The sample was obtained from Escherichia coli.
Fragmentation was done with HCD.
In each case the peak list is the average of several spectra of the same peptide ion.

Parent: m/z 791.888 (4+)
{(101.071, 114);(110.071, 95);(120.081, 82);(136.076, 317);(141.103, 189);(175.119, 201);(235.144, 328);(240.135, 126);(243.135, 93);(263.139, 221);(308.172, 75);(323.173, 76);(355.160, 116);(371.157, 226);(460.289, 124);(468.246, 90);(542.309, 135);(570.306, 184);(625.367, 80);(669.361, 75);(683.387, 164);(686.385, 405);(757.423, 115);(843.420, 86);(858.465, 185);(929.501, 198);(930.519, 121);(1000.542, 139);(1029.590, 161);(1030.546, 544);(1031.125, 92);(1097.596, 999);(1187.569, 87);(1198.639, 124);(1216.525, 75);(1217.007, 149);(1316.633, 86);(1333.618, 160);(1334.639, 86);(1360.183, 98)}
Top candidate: SSTQPASDIYEDEGILM(+15.99)ITPAATAPELTAR
Confidence: fairly high, 85%
Formula: C135H218N34O51S; Calculated mass: 3163.5231 Da; Intensity explained: 51%; Backbone bonds with an ion: 9 of 29; Protein match: Leu/Ile/Val-binding protein (livJ, P0AD96); Residues: 103-132; Protein's organism: Escherichia coli; Order not shown by the fragments: S1-I18, P25-E26, L27-A29
Peak annotations: y1 (175.119); y4 (460.289); y6 (686.385); y7 (757.423); y8 (858.465); y9 (929.501); y10 (1000.542); y11 (1097.596); y12 (1198.639); y6-NH3 (669.361); PAA internal (240.135); EL internal (243.135); PASD internal (371.157); imm Q (101.071); imm Y (136.076); y9 isotope (930.519)